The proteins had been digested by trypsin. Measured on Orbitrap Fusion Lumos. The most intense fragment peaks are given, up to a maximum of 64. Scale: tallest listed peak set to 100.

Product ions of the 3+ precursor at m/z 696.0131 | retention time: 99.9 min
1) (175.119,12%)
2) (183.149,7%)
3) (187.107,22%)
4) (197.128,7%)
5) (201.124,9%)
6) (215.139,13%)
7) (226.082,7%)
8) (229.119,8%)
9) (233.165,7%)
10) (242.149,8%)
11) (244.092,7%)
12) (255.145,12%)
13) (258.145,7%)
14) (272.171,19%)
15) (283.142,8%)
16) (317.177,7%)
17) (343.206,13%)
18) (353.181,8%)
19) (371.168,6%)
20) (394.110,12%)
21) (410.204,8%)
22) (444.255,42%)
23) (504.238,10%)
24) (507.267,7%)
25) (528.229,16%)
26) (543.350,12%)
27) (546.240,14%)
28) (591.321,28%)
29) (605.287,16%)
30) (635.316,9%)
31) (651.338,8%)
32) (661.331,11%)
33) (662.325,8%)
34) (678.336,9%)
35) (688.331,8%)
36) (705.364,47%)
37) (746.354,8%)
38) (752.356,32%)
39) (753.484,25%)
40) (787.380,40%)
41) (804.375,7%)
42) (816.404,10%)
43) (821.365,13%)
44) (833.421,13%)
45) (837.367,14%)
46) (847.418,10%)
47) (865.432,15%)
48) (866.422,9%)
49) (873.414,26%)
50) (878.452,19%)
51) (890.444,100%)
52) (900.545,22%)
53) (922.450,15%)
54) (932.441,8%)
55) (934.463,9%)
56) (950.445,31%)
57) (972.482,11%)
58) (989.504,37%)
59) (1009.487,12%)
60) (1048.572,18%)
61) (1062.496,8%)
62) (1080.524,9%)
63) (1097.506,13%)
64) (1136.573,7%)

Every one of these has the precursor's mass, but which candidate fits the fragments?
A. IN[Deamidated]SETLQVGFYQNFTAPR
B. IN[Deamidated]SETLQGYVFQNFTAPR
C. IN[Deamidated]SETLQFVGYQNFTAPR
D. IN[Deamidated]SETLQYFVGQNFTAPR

IN[Deamidated]SETLQYFVGQNFTAPR, choice D.

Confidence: almost certain, 98%
Assigned peaks:
- 175.119: y1
- 197.128: int TL-H2O
- 201.124: a2
- 215.139: int TL
- 229.119: b2
- 242.149: int LQ
- 255.145: y2-NH3
- 272.171: y2
- 343.206: y3
- 353.181: y6²⁺
- 410.204: int YFV
- 444.255: y4
- 528.229: b5-H2O
- 546.240: b5
- 591.321: y5
- 688.331: y6-NH3
- 705.364: y6
- 787.380: b7
- 816.404: y7-NH3
- 833.421: y7
- 873.414: y8-NH3
- 890.444: y8
- 922.450: a8
- 932.441: b8-H2O
- 950.445: b8
- 972.482: y9-NH3
- 989.504: y9
- 1097.506: b9
- 1136.573: y10